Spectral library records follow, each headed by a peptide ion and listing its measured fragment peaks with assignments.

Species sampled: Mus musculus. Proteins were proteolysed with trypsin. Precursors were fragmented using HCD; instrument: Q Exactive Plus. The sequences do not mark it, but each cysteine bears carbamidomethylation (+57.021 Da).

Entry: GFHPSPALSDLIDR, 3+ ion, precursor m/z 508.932
1) 110.071,57 imm H
2) 115.087,8
3) 120.081,44 imm F
4) 129.102,29
5) 130.086,9
6) 136.075,20
7) 143.118,11
8) 147.113,20
9) 157.133,7 AL-CO internal
10) 158.092,7 y1-NH3
11) 169.096,9 PA internal
12) 173.128,9 LS-CO internal
13) 175.119,85 y1
14) 183.113,7 LS-H2O internal
15) 183.149,22
16) 185.092,7 PS internal
17) 185.128,8 AL internal
18) 185.164,31
19) 187.144,43
20) 197.128,9
21) 199.180,10
22) 201.123,56 LS internal
23) 203.066,12 SD internal
24) 213.160,19
25) 215.138,21
26) 229.117,12 DL internal
27) 235.119,7 HP internal
28) 244.092,7
29) 261.090,9
30) 272.170,7
31) 273.118,19 y2-NH3
32) 288.203,8
33) 290.145,27 y2
34) 291.134,10
35) 316.148,14 LSD internal
36) 324.145,26 b3-H2O
37) 342.155,52 b3
38) 353.181,13 PSPA internal
39) 389.213,8
40) 397.165,11
41) 403.229,74 y3
42) 467.260,9
43) 485.273,16
44) 490.237,8
45) 502.297,8
46) 516.313,85 y4
47) 526.240,25 b5
48) 552.269,7
49) 571.312,8
50) 619.353,10
51) 631.340,65 y5
52) 661.355,10
53) 666.332,14 a7
54) 690.391,15
55) 694.329,100 b7
56) 699.345,10
57) 700.357,27 y6-H2O
58) 718.372,99 y6
59) 788.369,10
60) 803.477,26
61) 807.411,23 b8
62) 813.424,10
63) 831.402,34
64) 1009.468,15 b10
Estimated confidence: 99%